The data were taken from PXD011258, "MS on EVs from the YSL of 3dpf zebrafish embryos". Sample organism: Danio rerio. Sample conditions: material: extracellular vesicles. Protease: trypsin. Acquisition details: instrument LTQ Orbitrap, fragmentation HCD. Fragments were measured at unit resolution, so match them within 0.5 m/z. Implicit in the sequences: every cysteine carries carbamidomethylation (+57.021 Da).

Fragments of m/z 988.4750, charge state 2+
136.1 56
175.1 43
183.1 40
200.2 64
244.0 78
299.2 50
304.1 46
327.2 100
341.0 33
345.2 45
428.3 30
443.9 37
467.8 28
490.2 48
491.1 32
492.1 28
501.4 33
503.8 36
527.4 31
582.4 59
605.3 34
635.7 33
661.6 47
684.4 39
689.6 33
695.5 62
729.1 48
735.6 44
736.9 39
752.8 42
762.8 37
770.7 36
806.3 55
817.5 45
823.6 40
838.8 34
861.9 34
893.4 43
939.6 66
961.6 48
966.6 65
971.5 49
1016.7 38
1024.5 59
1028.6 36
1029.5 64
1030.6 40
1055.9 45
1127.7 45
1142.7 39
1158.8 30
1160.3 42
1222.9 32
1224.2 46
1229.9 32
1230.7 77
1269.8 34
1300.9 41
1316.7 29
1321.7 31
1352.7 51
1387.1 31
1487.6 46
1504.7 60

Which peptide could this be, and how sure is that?
YYYWASNPLESSGITPK
Chance of being right: 99%

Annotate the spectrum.
244.0 is y2, 345.2 is y3, 689.6 is y7, 1028.6 is y10, 1142.7 is y11, 1229.9 is y12, 1300.9 is y13, 327.2 is b2, 490.2 is b3, 1158.8 is b9, 299.2 is a2

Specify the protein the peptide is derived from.
Neurobeachin (nbeaa, E7EZD1), residues 645 to 661.

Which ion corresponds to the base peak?
Ion: b2. m/z: 327.2. Corresponds to the first 2 residues (YY), charge 1+.